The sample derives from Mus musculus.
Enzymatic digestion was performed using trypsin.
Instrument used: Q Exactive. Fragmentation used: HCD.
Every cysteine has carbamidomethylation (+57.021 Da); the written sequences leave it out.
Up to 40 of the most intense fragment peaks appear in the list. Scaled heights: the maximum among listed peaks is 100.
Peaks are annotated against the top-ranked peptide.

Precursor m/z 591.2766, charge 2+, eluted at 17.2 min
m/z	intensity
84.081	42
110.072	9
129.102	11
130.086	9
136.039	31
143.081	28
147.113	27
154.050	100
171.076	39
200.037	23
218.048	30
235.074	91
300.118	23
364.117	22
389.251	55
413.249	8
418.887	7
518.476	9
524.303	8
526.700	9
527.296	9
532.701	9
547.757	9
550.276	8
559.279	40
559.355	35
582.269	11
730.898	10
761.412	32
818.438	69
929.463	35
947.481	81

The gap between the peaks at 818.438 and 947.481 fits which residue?
That is a gap of 129.043, so it matches glutamate (E) (residue mass 129.043).

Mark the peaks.
147.113 -> y1 +K, 389.251 -> y2 +K[+114.0429], 559.355 -> y4 +GI, 761.412 -> y6 +SD, 818.438 -> y7 +G, 947.481 -> y8 +E, 547.757 -> y9++ +M[+15.9949], 235.074 -> b2 +SM[+15.9949], 364.117 -> b3 +E, 129.102 -> y1-H2O, 130.086 -> y1-NH3, 929.463 -> y8-H2O, 171.076 -> b2-CH4SO, 300.118 -> b3-CH4SO, 559.279 -> prec-CH4SO++, 582.269 -> prec-H2O++, 413.249 -> int(GIK[+114.0429]), 84.081 -> Imm-K-NH3

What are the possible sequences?
SM[+15.9949]EGSDGIK[+114.0429]K
Reliability: secure
Alternative assignments: nothing close

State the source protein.
E3 ubiquitin-protein ligase DTX3L (Dtx3l, Q3UIR3), residues 177 to 186.

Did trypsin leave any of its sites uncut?
Missed sites: 0.